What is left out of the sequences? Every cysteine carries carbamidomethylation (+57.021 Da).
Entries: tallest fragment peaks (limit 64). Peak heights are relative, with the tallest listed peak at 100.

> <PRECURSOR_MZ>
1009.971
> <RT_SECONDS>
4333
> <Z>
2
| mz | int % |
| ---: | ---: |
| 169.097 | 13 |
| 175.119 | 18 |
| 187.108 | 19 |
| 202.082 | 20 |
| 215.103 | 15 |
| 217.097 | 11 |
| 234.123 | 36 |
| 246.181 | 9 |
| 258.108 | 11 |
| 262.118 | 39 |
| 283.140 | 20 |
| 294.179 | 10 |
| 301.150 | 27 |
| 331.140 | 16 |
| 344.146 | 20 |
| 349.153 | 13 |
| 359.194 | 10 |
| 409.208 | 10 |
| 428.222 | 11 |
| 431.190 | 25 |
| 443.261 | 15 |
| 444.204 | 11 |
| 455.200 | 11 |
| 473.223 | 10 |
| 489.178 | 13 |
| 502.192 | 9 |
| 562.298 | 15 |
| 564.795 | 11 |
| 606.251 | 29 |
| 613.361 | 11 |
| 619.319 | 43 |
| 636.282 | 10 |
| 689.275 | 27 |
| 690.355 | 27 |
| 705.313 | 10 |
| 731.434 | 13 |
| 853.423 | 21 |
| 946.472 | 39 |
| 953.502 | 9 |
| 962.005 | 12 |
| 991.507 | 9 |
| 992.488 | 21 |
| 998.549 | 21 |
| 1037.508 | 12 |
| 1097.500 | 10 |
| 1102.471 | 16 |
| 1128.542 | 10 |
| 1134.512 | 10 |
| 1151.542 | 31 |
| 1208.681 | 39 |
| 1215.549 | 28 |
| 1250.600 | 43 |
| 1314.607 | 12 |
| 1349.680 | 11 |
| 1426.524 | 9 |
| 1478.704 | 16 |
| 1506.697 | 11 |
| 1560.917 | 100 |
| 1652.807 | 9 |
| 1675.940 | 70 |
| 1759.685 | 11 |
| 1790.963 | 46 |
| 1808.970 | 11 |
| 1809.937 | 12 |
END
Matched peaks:
y(2) +VK 246.181
y(5) +GMQ 562.298
y(6) +G 619.319
y(7) +A 690.355
y(8) +Y 853.423
y(11) +NTM[Oxidation] 1215.549
y(12) +V 1314.607
b(2) +NF 262.118
b(3) +S 349.153
b(5) +QE 606.251
b(6) +V 705.313
y(10)-CH4SO 1037.508
y(11)-CH4SO 1151.542
y(13)-CH4SO 1349.680
b(3)-H2O 331.140
a(2) 234.123
int. SQEV 444.204
Proposed peptide: NFSQEVVNTM[Oxidation]YAGGMQVK [0.99]
Modifications: oxidation on M10
Cleavages seen: 10 of 17
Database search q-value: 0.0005
Source protein: Uncharacterized protein (g.24719, A0A1B6F3W6)
Protein positions: 167-184
Order not fixed by the main ion series: N1-F2, Q4-E5, N8-M10, G14-Q16, V17-K18

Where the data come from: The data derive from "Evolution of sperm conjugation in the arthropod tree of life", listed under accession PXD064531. Recorded for this sample: organism: Cuerna striata; material: spermatostyles (pooled from several males); extract: SDS-PAGE gel slice, in-gel tryptic digest; fraction: gel slice 3. For digestion, trypsin was used. MS/MS acquired on Orbitrap Fusion Lumos.